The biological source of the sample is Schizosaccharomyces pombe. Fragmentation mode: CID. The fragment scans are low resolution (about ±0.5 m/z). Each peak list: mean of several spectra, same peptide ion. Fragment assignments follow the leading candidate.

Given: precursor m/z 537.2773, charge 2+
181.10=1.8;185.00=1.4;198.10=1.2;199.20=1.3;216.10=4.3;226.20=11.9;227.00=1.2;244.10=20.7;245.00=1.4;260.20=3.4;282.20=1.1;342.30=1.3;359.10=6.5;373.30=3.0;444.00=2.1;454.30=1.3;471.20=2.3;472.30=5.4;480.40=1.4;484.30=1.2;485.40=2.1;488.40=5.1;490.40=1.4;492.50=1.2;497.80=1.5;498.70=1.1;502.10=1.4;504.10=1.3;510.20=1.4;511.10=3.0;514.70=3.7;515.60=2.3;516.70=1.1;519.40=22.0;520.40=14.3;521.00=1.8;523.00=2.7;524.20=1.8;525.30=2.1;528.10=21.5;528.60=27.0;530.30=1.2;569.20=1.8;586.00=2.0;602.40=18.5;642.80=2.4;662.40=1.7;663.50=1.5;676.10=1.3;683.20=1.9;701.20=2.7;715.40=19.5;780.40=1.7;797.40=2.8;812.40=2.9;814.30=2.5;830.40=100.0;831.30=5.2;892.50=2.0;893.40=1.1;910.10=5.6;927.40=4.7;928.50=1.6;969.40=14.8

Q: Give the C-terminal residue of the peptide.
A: K, that is, lysine.

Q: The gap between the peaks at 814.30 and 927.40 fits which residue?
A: The gap amounts to 113.10; the matching residue is leucine or isoleucine (L/I) at residue mass 113.08.

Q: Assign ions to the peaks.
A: {"260.20": "y2+", "373.30": "y3+", "488.40": "y4+", "602.40": "y5+", "715.40": "y6+", "830.40": "y7+", "244.10": "b2+", "359.10": "b3+", "472.30": "b4+", "701.20": "b6+", "814.30": "b7+", "927.40": "b8+", "812.40": "y7-H2O+", "226.20": "b2-H2O+", "797.40": "b7-NH3+", "216.10": "a2+", "528.60": "precursor-H2O++", "831.30": "y7+ M+1", "928.50": "b8+ M+1"}

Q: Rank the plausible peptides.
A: NEDLNDLLK
Conf.: 0.99

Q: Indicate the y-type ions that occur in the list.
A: y2, y3, y4, y5, y6 and y7.

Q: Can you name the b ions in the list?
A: b2, b3, b4, b6, b7 and b8.

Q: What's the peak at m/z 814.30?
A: mz=814.30; ion=b7+; description=the first 7 residues (NEDLNDL), charge 1+

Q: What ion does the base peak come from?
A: m/z 830.40 corresponds to y7+, i.e. the last 7 residues (DLNDLLK), charge 1+.